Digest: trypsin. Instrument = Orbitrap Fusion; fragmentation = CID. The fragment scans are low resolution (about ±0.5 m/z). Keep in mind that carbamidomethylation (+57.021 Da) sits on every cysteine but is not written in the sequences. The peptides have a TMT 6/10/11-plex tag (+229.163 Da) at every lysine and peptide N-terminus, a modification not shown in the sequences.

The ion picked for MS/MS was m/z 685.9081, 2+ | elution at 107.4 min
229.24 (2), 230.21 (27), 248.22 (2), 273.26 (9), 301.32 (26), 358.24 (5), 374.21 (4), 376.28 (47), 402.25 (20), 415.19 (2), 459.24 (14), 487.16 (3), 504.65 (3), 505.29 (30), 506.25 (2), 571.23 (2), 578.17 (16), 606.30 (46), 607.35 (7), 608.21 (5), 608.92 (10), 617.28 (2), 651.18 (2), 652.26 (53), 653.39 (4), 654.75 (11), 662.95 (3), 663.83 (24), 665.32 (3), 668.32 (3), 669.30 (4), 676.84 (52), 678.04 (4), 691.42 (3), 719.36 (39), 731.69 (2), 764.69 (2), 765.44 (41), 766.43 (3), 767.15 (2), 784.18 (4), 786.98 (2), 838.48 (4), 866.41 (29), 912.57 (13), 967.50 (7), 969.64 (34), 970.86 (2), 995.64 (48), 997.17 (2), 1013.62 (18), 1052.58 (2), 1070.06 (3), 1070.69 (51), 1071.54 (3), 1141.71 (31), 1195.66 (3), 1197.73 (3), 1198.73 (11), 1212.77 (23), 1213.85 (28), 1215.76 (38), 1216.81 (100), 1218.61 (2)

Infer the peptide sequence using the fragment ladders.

Precursor at m/z 685.9081 and 2+, hence neutral mass 1369.802 Da.

Stepping through the y ions from the C-terminus, beginning from water plus a proton (19.018):
y1 376.28: +357.26 = K(+229.16)
y2 505.29: +129.01 = E
y3 652.26: +146.97 = F
y4 765.44: +113.18 = L/I
y5 912.57: +147.13 = F
y6 969.64: +57.07 = G
y7 1070.69: +101.05 = T
How far from the last y ion to MH+? 300.12 = A with the terminal +229.16

b-ion series, N-terminus onward, starting at 1.007 (a proton):
b1 301.32: +300.31 = A with the terminal +229.16
b2 402.25: +100.93 = T
b3 459.24: +56.99 = G
b4 606.30: +147.06 = F
b5 719.36: +113.06 = L/I
b6 866.41: +147.05 = F
b7 995.64: +129.23 = E
Remaining mass between the last b ion and MH+ - H2O: 357.16 = K(+229.16)

matched_peptide = ATGFLFEK; calculated_mass = 1369.801 Da. Telling L from I takes more than these masses.

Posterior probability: 99%
Ions assigned: 273.26 is a1, 301.32 is b1, 358.24 is y1-H2O, 374.21 is a2, 376.28 is y1, 402.25 is b2, 459.24 is b3, 505.29 is y2, 506.25 is y2 13C, 606.30 is b4, 607.35 is b4 13C, 652.26 is y3, 653.39 is y3 13C, 676.84 is precursor-H2O++, 691.42 is a5, 719.36 is b5, 765.44 is y4, 766.43 is y4 13C, 838.48 is a6, 866.41 is b6, 912.57 is y5, 967.50 is a7, 969.64 is y6, 995.64 is b7, 1052.58 is y7-H2O, 1070.69 is y7, 1071.54 is y7 13C